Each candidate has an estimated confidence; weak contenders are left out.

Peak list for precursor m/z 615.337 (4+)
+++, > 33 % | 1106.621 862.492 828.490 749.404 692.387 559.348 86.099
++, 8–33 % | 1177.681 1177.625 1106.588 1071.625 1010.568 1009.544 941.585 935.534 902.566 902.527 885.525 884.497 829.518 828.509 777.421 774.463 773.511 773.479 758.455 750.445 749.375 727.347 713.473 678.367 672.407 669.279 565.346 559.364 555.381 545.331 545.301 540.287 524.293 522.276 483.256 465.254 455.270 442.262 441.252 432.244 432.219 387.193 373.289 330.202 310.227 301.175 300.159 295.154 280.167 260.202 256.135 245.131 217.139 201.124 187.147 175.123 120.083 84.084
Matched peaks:
432.219: y3
545.301: y4
749.404: y6
862.492: y7
1009.544: y8
1106.588: y9
1177.625: y10
565.346: b6-H2O
441.252: int. PVIM
483.256: int. PGTGVA
86.099: imm L/I
120.083: imm F
Ranking: {"ATTPVIMVGPGTGVAPFIGFIQER": "strong"}
PTMs: none; Calculated mass: 2457.3090 Da; Share of listed intensity explained: 29%; Cleavages seen: 7 of 23; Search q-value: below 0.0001; Species: Homo sapiens

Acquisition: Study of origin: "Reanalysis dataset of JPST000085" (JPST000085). The origin of the sample is Homo sapiens. Conditions of this sample: strain: 585A1 induced pluripotent stem cell line; material: cells. Digest: trypsin. Analysis was carried out on TripleTOF 5600.